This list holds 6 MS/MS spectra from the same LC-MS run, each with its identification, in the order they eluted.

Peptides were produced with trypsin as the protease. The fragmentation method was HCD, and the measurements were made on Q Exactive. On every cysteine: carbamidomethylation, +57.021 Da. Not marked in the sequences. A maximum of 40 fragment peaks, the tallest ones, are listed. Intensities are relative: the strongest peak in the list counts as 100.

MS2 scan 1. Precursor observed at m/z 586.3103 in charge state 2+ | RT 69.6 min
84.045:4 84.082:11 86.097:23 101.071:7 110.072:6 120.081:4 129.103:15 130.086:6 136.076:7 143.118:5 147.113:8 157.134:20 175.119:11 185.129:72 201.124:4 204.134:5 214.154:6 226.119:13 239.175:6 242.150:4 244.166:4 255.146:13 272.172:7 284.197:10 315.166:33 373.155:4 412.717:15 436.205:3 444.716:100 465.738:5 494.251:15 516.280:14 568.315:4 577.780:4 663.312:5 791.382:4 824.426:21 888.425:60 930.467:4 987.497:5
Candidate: ALVPQM[Oxidation]PQGSK [99%]
Modified residues: oxidation on M6
Precursor error: -0.6 ppm
Explained intensity: 76%
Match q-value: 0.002
Marked peaks:
84.045 4 imm. Q-NH3
84.082 11 imm. K-NH3
86.097 23 imm. L/I
101.071 7 imm. Q
110.072 6 ?
120.081 4 ?
129.103 15 y1-H2O
130.086 6 y1-NH3
136.076 7 ?
143.118 5 ?
147.113 8 y1
157.134 20 a2
175.119 11 ?
185.129 72 b2
201.124 4 ?
204.134 5 ?
214.154 6 ?
226.119 13 int. PQ
239.175 6 ?
242.150 4 ?
244.166 4 ?
255.146 13 ?
272.172 7 ?
284.197 10 b3
315.166 33 ?
373.155 4 int. PQM[Oxidation]
412.717 15 y8-CH4SO(2+)
436.205 3 y8-NH3(2+)
444.716 100 y8(2+)
465.738 5 ?
494.251 15 y9(2+)
516.280 14 y5
568.315 4 ?
577.780 4 ?
663.312 5 y6
791.382 4 ?
824.426 21 y8-CH4SO
888.425 60 y8
930.467 4 ?
987.497 5 y9

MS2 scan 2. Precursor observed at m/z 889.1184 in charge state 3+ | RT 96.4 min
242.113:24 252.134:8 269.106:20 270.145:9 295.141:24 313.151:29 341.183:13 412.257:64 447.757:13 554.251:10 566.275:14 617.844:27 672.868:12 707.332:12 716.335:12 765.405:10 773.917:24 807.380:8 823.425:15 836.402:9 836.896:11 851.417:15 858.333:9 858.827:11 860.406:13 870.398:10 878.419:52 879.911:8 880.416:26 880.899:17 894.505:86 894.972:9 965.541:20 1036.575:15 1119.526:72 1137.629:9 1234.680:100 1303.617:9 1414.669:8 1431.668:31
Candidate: MHPISPGSAP[Oxidation]QPSQPTAAPTAAAAPPAK [90%]
Modified residues: oxidation on P10
Precursor error: +0.1 ppm
Explained intensity: 79%
Marked peaks:
242.113 24 int. P[Oxidation]Q
252.134 8 int. PTA-H2O
269.106 20 b2
270.145 9 int. PTA
295.141 24 ?
313.151 29 int. AP[Oxidation]Q
341.183 13 int. PTAA
412.257 64 y4
447.757 13 y10(2+)
554.251 10 ?
566.275 14 b5
617.844 27 y14(2+)
672.868 12 y15-H2O(2+)
707.332 12 b14-H2O(2+)
716.335 12 b14(2+)
765.405 10 y17-NH3(2+)
773.917 24 y17(2+)
807.380 8 b8
823.425 15 ?
836.402 9 ?
836.896 11 ?
851.417 15 ?
858.333 9 ?
858.827 11 ?
860.406 13 b9-H2O
870.398 10 ?
878.419 52 b9
879.911 8 ?
880.416 26 ?
880.899 17 ?
894.505 86 y10
894.972 9 ?
965.541 20 y11
1036.575 15 y12
1119.526 72 b11
1137.629 9 y13
1234.680 100 y14
1303.617 9 b13
1414.669 8 ?
1431.668 31 b14

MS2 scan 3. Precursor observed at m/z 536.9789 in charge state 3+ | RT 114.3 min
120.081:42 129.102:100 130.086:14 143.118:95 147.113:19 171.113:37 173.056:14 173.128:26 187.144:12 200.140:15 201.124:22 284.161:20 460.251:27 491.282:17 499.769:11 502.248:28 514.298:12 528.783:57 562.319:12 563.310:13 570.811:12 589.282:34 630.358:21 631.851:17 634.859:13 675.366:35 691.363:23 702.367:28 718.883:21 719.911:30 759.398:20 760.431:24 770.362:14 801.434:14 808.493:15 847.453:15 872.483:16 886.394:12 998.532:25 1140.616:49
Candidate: AVVAKPEIVLSPEEK [99%]
Modified residues: none
Precursor error: +0.9 ppm
Explained intensity: 47%
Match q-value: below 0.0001
Marked peaks:
120.081 42 ?
129.102 100 y1-H2O
130.086 14 y1-NH3
143.118 95 a2
147.113 19 y1
171.113 37 b2
173.056 14 ?
173.128 26 ?
187.144 12 ?
200.140 15 ?
201.124 22 ?
284.161 20 ?
460.251 27 ?
491.282 17 ?
499.769 11 ?
502.248 28 y4
514.298 12 ?
528.783 57 ?
562.319 12 ?
563.310 13 ?
570.811 12 y10(2+)
589.282 34 y5
630.358 21 ?
631.851 17 ?
634.859 13 y11(2+)
675.366 35 ?
691.363 23 ?
702.367 28 y6
718.883 21 ?
719.911 30 y13(2+)
759.398 20 ?
760.431 24 ?
770.362 14 ?
801.434 14 y7
808.493 15 b8
847.453 15 ?
872.483 16 ?
886.394 12 ?
998.532 25 ?
1140.616 49 y10

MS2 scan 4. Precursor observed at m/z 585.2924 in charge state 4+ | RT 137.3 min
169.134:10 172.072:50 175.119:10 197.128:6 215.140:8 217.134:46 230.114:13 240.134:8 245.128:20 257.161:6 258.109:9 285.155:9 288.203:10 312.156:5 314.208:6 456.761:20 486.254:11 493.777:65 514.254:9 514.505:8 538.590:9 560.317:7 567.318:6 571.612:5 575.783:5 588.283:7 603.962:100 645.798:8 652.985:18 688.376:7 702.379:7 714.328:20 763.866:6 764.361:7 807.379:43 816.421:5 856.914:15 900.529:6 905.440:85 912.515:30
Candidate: GNLPFPVSVHDEENTREELR [99%]
Modified residues: none
Precursor error: +2.4 ppm
Explained intensity: 70%
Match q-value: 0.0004
Marked peaks:
169.134 10 int. PV-CO
172.072 50 b2
175.119 10 y1
197.128 6 int. PV
215.140 8 ?
217.134 46 int. PF-CO
230.114 13 ?
240.134 8 ?
245.128 20 int. PF
257.161 6 a3
258.109 9 ?
285.155 9 b3
288.203 10 y2
312.156 5 ?
314.208 6 ?
456.761 20 ?
486.254 11 ?
493.777 65 ?
514.254 9 y17(4+)
514.505 8 y17(4+)+i
538.590 9 y13(3+)
560.317 7 ?
567.318 6 ?
571.612 5 y14(3+)
575.783 5 ?
588.283 7 y9(2+)
603.962 100 y15(3+)
645.798 8 y10(2+)
652.985 18 y16(3+)
688.376 7 ?
702.379 7 ?
714.328 20 y11(2+)
763.866 6 y12(2+)
764.361 7 y12(2+)+i
807.379 43 y13(2+)
816.421 5 ?
856.914 15 y14(2+)
900.529 6 ?
905.440 85 y15(2+)
912.515 30 ?

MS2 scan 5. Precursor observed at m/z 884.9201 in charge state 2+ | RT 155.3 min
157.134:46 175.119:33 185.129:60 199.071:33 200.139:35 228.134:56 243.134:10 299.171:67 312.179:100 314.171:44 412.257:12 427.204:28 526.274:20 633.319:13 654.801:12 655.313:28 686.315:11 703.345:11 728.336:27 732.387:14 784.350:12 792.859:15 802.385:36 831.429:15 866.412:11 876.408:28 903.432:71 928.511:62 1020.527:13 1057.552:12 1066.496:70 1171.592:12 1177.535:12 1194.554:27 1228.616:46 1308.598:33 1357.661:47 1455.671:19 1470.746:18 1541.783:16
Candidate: ALEFNQYTFEVDHR [99%]
Modified residues: none
Precursor error: +2.3 ppm
Explained intensity: 62%
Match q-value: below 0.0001
Marked peaks:
157.134 46 a2
175.119 33 y1
185.129 60 b2
199.071 33 ?
200.139 35 ?
228.134 56 ?
243.134 10 int. LE
299.171 67 ?
312.179 100 y2
314.171 44 b3
412.257 12 ?
427.204 28 y3
526.274 20 y4
633.319 13 ?
654.801 12 y10(2+)
655.313 28 y5
686.315 11 b6-NH3
703.345 11 b6
728.336 27 y11(2+)
732.387 14 ?
784.350 12 y12-NH3(2+)
792.859 15 y12(2+)
802.385 36 y6
831.429 15 ?
866.412 11 b7
876.408 28 prec-NH3(2+)
903.432 71 y7
928.511 62 ?
1020.527 13 ?
1057.552 12 ?
1066.496 70 y8
1171.592 12 ?
1177.535 12 y9-NH3
1194.554 27 y9
1228.616 46 ?
1308.598 33 y10
1357.661 47 ?
1455.671 19 y11
1470.746 18 ?
1541.783 16 ?

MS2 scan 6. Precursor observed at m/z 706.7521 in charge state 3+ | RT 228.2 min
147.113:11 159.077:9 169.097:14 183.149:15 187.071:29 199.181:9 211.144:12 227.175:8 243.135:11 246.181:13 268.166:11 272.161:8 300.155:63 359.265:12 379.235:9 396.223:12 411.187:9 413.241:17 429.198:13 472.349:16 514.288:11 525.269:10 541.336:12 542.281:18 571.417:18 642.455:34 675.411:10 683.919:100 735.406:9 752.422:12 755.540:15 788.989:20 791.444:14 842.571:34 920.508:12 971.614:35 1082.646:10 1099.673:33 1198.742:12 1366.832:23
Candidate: GELLEPLPAVQESLAVLLVK [99%]
Modified residues: none
Precursor error: -0.1 ppm
Explained intensity: 94%
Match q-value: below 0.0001
Marked peaks:
147.113 11 y1
159.077 9 a2
169.097 14 int. PA
183.149 15 int. PL-CO
187.071 29 b2
199.181 9 int. LL-CO
211.144 12 int. PL
227.175 8 int. LL
243.135 11 int. EL
246.181 13 y2
268.166 11 int. PAV
272.161 8 a3
300.155 63 b3
359.265 12 y3
379.235 9 int. PLPA
396.223 12 int. PAVQ
411.187 9 ?
413.241 17 b4
429.198 13 ?
472.349 16 y4
514.288 11 a5
525.269 10 int. PAVQE
541.336 12 y10-H2O(2+)
542.281 18 b5
571.417 18 y5
642.455 34 y6
675.411 10 y13-NH3(2+)
683.919 100 y13(2+)
735.406 9 ?
752.422 12 b7
755.540 15 y7
788.989 20 y15(2+)
791.444 14 ?
842.571 34 y8
920.508 12 b9
971.614 35 y9
1082.646 10 y10-NH3
1099.673 33 y10
1198.742 12 y11
1366.832 23 y13